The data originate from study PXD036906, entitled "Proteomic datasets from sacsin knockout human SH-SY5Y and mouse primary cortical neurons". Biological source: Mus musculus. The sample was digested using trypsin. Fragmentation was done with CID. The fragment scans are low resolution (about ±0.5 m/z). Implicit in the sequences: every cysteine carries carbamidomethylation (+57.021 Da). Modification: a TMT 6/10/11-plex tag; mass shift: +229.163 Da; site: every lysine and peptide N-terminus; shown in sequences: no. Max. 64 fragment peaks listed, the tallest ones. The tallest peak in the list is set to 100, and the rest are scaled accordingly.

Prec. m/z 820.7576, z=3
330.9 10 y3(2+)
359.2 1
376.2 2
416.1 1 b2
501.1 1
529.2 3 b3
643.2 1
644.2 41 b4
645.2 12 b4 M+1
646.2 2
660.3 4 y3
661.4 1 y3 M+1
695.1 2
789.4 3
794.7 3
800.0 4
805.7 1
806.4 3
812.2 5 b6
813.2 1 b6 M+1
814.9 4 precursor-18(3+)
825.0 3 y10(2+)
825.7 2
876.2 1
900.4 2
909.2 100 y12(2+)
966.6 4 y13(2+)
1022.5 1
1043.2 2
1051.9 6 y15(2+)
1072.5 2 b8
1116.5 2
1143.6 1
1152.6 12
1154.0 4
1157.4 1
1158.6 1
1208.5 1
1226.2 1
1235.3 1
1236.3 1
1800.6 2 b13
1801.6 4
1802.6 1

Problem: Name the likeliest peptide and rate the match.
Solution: EGIDPAPYYWYTDQRK (very strong)

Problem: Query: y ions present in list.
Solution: y3, y10, y12, y13 and y15.

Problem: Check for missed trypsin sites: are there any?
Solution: 1 missed, following R15.

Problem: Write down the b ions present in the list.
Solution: b2, b3, b4, b6, b8 and b13.

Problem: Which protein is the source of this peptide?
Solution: Asparagine--tRNA ligase, cytoplasmic (Nars1, Q8BP47), residues 503 to 518.